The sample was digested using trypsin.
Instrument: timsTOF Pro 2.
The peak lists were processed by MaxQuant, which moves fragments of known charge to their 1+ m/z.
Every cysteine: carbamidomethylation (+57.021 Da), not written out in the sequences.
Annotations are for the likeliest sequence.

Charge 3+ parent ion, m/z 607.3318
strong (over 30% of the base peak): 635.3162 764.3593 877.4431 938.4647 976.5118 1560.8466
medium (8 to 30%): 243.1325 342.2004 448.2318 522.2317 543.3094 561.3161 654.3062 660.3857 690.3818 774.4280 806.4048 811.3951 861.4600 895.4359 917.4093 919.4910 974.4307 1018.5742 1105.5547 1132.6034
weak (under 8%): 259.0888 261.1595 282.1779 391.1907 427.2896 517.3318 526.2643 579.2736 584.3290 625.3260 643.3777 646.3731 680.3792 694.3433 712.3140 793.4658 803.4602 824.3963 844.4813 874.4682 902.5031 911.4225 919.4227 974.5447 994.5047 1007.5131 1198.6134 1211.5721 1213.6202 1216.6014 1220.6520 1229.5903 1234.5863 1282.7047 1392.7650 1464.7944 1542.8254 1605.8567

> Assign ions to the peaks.
517.3318 is y4, 646.3731 is y5, 806.4048 is y6, 919.4910 is y7, 1018.5742 is y8, 1132.6034 is y9, 1392.7650 is y11, 1560.8466 is y13, 1542.8254 is y13-H2O

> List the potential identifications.
MKPALFNVLCEIKEK
Estimated probability: 99%

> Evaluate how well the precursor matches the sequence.
Using the theoretical m/z of 607.3318, one obtains an error of 0.0 ppm.

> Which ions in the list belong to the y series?
y4, y5, y6, y7, y8, y9, y11 and y13.